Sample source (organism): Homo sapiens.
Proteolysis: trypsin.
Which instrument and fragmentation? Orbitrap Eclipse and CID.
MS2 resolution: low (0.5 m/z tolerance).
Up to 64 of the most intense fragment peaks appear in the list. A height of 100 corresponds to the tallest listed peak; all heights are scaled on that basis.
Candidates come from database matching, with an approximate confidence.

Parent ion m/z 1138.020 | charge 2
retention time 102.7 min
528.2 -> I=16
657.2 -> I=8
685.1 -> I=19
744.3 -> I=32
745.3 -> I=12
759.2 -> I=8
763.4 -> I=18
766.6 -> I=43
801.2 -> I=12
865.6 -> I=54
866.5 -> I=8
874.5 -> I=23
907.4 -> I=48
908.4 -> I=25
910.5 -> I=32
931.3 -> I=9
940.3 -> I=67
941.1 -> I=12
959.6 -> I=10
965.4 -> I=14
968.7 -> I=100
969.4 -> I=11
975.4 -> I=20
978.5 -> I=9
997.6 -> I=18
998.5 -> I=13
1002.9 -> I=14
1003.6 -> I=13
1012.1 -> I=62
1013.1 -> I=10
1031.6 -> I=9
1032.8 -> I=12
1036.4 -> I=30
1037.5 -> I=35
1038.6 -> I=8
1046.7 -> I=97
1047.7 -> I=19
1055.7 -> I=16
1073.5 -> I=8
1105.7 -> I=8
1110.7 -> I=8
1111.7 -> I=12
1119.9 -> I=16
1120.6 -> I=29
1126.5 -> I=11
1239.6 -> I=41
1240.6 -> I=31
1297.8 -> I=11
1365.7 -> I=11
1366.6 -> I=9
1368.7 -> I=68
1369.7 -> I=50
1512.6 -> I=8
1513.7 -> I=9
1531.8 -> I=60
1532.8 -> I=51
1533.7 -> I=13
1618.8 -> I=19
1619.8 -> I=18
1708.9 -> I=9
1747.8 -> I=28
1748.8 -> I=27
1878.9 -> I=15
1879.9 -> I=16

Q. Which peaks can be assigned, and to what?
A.
528.2	y5
657.2	y6
744.3	y7
907.4	y8
1036.4	y9
1365.7	y12
1512.6	y13
763.4	b4
910.5	b5
997.6	b6
1126.5	b7
1239.6	b8
1368.7	b9
1531.8	b10
1618.8	b11
1747.8	b12
1878.9	b13
1513.7	b10-18
969.4	a6
908.4	y8 iso1
998.5	b6 iso1
1240.6	b8 iso1
1366.6	y12 iso1
1369.7	b9 iso1
1532.8	b10 iso1
1619.8	b11 iso1
1748.8	b12 iso1
1879.9	b13 iso1

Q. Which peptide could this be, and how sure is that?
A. (tmtpro)-DLTEFSELEYSEMGSSF
Confidence in the match: 99%

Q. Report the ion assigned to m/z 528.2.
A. Peak at m/z 528.2, assigned y5: the last 5 residues (MGSSF), charge 1+.

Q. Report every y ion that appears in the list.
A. y5, y6, y7, y8, y9, y12 and y13.

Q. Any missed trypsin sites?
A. None present.